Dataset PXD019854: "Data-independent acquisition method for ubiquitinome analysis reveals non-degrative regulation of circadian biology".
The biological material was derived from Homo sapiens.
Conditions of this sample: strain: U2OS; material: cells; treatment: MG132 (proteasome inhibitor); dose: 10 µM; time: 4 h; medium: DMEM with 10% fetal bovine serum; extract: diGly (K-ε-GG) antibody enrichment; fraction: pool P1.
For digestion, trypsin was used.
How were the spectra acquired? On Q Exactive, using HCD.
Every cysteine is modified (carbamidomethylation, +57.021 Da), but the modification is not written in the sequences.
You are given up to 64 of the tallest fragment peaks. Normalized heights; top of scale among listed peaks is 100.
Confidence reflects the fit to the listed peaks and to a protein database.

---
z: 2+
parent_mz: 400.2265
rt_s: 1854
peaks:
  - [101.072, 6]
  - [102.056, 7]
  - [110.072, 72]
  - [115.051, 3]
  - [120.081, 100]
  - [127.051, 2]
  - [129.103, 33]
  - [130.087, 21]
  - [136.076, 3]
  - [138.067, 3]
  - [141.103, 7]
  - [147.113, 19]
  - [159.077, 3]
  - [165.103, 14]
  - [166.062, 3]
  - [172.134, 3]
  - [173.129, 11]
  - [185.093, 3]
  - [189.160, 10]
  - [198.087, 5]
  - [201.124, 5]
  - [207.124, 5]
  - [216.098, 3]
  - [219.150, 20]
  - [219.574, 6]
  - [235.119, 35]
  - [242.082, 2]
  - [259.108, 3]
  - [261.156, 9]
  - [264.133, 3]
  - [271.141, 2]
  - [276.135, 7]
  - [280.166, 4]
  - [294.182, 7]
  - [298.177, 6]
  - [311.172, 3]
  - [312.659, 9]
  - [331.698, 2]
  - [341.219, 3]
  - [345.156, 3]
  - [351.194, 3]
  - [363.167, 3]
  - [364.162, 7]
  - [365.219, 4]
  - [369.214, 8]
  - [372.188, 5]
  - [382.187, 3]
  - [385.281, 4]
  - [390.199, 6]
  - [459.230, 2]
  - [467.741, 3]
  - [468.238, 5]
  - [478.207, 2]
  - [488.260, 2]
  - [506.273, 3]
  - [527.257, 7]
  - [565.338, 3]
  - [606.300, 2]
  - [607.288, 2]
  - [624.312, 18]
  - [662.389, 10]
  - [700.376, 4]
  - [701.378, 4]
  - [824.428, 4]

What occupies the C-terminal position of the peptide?
Lysine, symbol K.

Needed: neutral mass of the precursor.
Neutral mass: 798.438 Da; formula: (m/z − 1.00728) × 2.

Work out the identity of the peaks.
y1+	147.11
y2+	294.18
y3+	365.22
y5+	565.34
y6+	662.39
y6++	331.70
b2+	235.12
b5+	506.27
y1-H2O+	129.10
y1-NH3+	130.09
b5-H2O+	488.26
a2+	207.12
SL-CO internal	173.13
PS internal	185.09
SL internal	201.12
PSL-H2O internal	280.17
PSL internal	298.18
PSLA internal	369.21
H immonium	110.07
F immonium	120.08

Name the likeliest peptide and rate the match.
HPSLAFK (prob. 99%)

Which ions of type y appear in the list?
y1, y2, y3, y5 and y6.

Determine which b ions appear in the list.
b2 and b5.

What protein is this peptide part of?
F-box only protein 21 (FBXO21, O94952), residues 239 to 245.

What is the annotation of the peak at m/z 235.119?
The ion observed at m/z 235.119 is b2+. It represents the first 2 residues (HP), charge 1+.